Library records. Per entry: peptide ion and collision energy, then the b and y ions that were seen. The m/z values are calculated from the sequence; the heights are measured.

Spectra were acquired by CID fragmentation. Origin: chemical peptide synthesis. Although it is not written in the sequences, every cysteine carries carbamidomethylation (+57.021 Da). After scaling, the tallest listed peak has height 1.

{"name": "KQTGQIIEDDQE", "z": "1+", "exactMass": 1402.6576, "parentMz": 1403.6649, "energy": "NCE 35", "mz": [543.289, 635.216, 656.373, 748.300, 769.457, 861.384, 898.499, 989.442, 1013.526, 1046.464, 1128.553, 1147.511, 1256.612, 1275.570], "intensity": [0.03, 0.03, 0.18, 0.05, 0.28, 0.02, 0.24, 0.01, 0.60, 0.04, 1.00, 0.11, 0.34, 0.10], "label": ["b5", "y5", "b6", "y6", "b7", "y7", "b8", "y8", "b9", "y9", "b10", "y10", "b11", "y11"]}

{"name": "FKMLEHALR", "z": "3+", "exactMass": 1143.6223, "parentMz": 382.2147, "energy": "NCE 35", "mz": [175.119, 248.653, 276.171, 288.203, 313.174, 359.240, 369.716, 393.702, 407.211, 429.221, 435.237, 496.299, 499.284, 625.342, 649.338, 738.426], "intensity": [0.02, 0.10, 0.07, 0.05, 0.03, 0.14, 0.06, 0.06, 0.02, 0.02, 1.00, 0.07, 0.15, 0.07, 0.02, 0.02], "label": ["y1", "y4^2", "b2", "y2", "y5^2", "y3", "y6^2", "b6^2", "b3", "b7^2", "y7^2", "y4", "y8^2", "y5", "b5", "y6"]}

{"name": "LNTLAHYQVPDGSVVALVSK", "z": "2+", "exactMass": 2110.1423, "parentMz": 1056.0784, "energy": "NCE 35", "mz": [333.213, 446.297, 487.779, 513.303, 517.334, 569.306, 585.840, 616.403, 626.820, 650.362, 655.330, 698.846, 715.471, 731.401, 748.381, 797.915, 799.930, 802.503, 813.425, 833.433, 835.449, 859.525, 889.975, 891.991, 939.510, 941.484, 942.515, 974.552, 983.026, 999.536, 1040.552, 1071.604, 1137.605, 1170.673, 1252.632, 1298.731, 1309.654, 1396.686, 1461.795, 1495.754, 1594.822, 1598.854, 1665.859, 1669.891, 1778.944, 1878.012, 1965.044], "intensity": [0.04, 0.08, 0.02, 0.01, 0.17, 0.02, 0.03, 0.04, 0.08, 0.15, 0.02, 0.08, 0.04, 0.06, 0.08, 0.10, 0.28, 0.04, 0.31, 0.16, 0.12, 0.33, 0.23, 0.13, 0.11, 0.35, 0.21, 0.06, 0.07, 0.04, 0.90, 1.00, 0.07, 0.30, 0.34, 0.24, 0.03, 0.05, 0.34, 0.09, 0.14, 0.19, 0.11, 0.10, 0.08, 0.08, 0.02], "label": ["y3", "y4", "y10^2", "b5", "y5", "b10^2", "y12^2", "y6", "b11^2", "b6", "b12^2", "b13^2", "y7", "y14^2", "b14^2", "b15^2", "y15^2", "y8", "b7", "b16^2", "y16^2", "y9", "b17^2", "y17^2", "b18^2", "b8", "y18^2", "y10", "b19^2", "y19^2", "b9", "y11", "b10", "y12", "b11", "y13", "b12", "b13", "y14", "b14", "b15", "y15", "b16", "y16", "b17", "b18", "b19"]}

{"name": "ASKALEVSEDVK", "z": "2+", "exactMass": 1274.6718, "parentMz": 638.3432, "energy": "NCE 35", "mz": [246.181, 287.171, 358.208, 361.208, 471.293, 490.251, 559.309, 565.290, 577.283, 600.335, 602.825, 676.351, 699.404, 786.436, 805.394, 915.478, 918.478, 989.515, 1030.505, 1117.610, 1129.573], "intensity": [0.42, 0.08, 0.23, 0.07, 0.18, 0.07, 0.65, 0.01, 0.36, 0.25, 0.18, 0.42, 0.24, 0.06, 0.63, 0.08, 0.83, 0.97, 1.00, 0.05, 0.21], "label": ["y2", "b3", "b4", "y3", "b5", "y4", "y10^2", "b11^2", "y5", "b6", "y11^2", "y6", "b7", "b8", "y7", "b9", "y8", "y9", "b10", "y10", "b11"]}

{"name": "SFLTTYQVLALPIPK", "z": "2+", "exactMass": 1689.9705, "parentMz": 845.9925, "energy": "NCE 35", "mz": [244.166, 348.192, 357.250, 449.239, 454.302, 550.287, 567.386, 638.424, 672.400, 713.350, 728.942, 751.508, 850.576, 940.477, 978.635, 1053.562, 1124.599, 1141.698, 1237.683, 1242.746, 1334.735, 1343.793, 1447.820, 1456.877], "intensity": [0.22, 0.03, 0.02, 0.03, 1.00, 0.03, 0.90, 0.55, 0.01, 0.06, 0.06, 0.38, 0.01, 0.17, 0.29, 0.20, 0.54, 0.25, 0.86, 0.13, 0.03, 0.14, 0.73, 0.02], "label": ["y2", "b3", "y3", "b4", "y4", "b5", "y5", "y6", "y12^2", "b6", "y13^2", "y7", "y8", "b8", "y9", "b9", "b10", "y10", "b11", "y11", "b12", "y12", "b13", "y13"]}

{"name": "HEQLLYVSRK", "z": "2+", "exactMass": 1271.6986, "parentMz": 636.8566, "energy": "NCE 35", "mz": [267.109, 303.214, 390.246, 392.703, 395.167, 439.777, 489.314, 503.806, 508.251, 563.804, 568.327, 621.336, 652.378, 765.462, 784.399, 878.546, 883.467, 970.499, 1006.604, 1126.600, 1135.647], "intensity": [0.40, 0.03, 0.14, 0.01, 0.09, 0.01, 0.27, 0.03, 0.27, 0.59, 0.39, 0.34, 0.47, 0.47, 0.15, 0.56, 0.16, 0.03, 1.00, 0.04, 0.23], "label": ["b2", "y2", "y3", "b6^2", "b3", "y7^2", "y4", "y8^2", "b4", "b9^2", "y9^2", "b5", "y5", "y6", "b6", "y7", "b7", "b8", "y8", "b9", "y9"]}

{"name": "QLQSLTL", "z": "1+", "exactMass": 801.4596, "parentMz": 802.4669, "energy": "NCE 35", "mz": [242.150, 346.234, 370.208, 457.241, 561.324, 570.325, 671.372, 674.408], "intensity": [0.04, 0.01, 0.21, 0.09, 0.19, 1.00, 0.86, 0.02], "label": ["b2", "y3", "b3", "b4", "y5", "b5", "b6", "y6"]}

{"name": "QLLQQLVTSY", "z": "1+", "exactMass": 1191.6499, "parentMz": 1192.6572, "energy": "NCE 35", "mz": [355.234, 370.161, 469.229, 483.293, 582.313, 611.351, 710.372, 724.435, 823.504, 838.430, 924.551, 951.515, 1011.583], "intensity": [0.06, 0.08, 0.06, 0.14, 0.15, 0.12, 0.15, 0.30, 1.00, 0.09, 0.58, 0.08, 0.95], "label": ["b3", "y3", "y4", "b4", "y5", "b5", "y6", "b6", "b7", "y7", "b8", "y8", "b9"]}

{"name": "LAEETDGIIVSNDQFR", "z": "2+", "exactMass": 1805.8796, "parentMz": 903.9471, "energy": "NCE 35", "mz": [314.171, 322.187, 443.214, 450.246, 489.754, 544.261, 546.296, 565.273, 632.320, 659.288, 679.316, 682.844, 716.310, 747.365, 766.348, 811.886, 829.394, 847.405, 865.416, 942.478, 978.500, 1041.546, 1091.584, 1128.578, 1148.606, 1242.621, 1263.633, 1357.648, 1364.680, 1485.707, 1493.723, 1632.775], "intensity": [0.02, 0.03, 0.04, 0.08, 0.01, 0.03, 0.02, 0.12, 0.03, 0.10, 0.27, 0.05, 0.08, 0.05, 1.00, 0.29, 0.46, 0.07, 0.84, 0.37, 0.88, 0.38, 0.09, 0.11, 0.20, 0.04, 0.11, 0.03, 0.07, 0.03, 0.02, 0.04], "label": ["b3", "y2", "b4", "y3", "y8^2", "b5", "y9^2", "y4", "y11^2", "b6", "y5", "y12^2", "b7", "y13^2", "y6", "y14^2", "b8", "y15^2", "y7", "b9", "y8", "b10", "y9", "b11", "y10", "b12", "y11", "b13", "y12", "b14", "y13", "b15"]}

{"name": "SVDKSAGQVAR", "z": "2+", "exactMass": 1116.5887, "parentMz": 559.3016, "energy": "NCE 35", "mz": [175.119, 187.108, 246.156, 302.135, 345.224, 387.193, 408.738, 430.230, 466.251, 473.283, 515.786, 517.262, 530.305, 588.299, 601.342, 645.320, 688.374, 773.379, 816.469, 872.447, 931.496, 943.484], "intensity": [0.03, 0.04, 0.03, 0.04, 0.04, 0.06, 0.28, 0.10, 0.48, 0.04, 0.07, 0.13, 0.32, 0.06, 0.43, 0.04, 1.00, 0.02, 0.07, 0.03, 0.18, 0.02], "label": ["y1", "b2", "y2", "b3", "y3", "b8^2", "y8^2", "b4", "y9^2", "y4", "y10^2", "b5", "y5", "b6", "y6", "b7", "y7", "b8", "y8", "b9", "y9", "b10"]}